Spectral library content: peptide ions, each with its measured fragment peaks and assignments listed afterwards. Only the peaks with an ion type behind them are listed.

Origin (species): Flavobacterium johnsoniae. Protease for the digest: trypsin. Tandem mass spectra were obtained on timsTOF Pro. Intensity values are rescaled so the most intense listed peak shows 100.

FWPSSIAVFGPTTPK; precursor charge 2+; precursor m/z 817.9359
1301.728 ... 100 (y13)
747.400 ... 22 (y7)
917.493 ... 10 (y9)
600.330 ... 8 (y6)
1487.776 ... 7 (y14)
306.156 ... 6 (a2)
1030.598 ... 6 (y10)
543.318 ... 5 (y5)
846.465 ... 4 (y8)
718.361 ... 3 (b6)
Chance of being right: 99%